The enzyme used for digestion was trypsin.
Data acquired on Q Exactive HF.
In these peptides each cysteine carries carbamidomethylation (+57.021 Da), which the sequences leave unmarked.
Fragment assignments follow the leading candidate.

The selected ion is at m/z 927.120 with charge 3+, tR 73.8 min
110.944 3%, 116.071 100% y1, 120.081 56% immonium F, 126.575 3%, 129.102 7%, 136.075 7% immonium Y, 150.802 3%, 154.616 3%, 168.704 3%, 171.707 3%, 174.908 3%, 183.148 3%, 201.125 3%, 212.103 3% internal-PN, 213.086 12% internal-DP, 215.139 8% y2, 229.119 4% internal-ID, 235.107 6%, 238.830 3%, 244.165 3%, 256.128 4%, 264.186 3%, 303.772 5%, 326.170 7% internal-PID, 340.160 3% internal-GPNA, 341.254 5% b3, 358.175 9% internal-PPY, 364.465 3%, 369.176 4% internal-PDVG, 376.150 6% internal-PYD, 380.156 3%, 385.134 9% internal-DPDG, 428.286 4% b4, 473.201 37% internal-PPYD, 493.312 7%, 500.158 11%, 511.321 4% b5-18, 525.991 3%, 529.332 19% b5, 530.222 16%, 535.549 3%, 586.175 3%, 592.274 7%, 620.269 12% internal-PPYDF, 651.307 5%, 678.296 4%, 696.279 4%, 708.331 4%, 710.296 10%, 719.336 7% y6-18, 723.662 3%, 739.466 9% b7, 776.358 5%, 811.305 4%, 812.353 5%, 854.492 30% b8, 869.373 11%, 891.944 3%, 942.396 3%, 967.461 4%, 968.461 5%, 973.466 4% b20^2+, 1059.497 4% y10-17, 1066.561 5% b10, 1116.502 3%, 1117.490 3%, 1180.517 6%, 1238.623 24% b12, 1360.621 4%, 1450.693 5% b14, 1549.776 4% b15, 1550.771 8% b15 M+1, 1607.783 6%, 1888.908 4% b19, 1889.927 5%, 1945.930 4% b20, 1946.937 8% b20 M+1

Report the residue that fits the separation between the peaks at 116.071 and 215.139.
The interval measures 99.068 and matches valine (V), residue mass 99.068.

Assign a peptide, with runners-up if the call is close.
KLVSTPIDPDGDPDVGPNAGPPYDFVP [secure, 99%]

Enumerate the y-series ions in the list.
y1 and y2.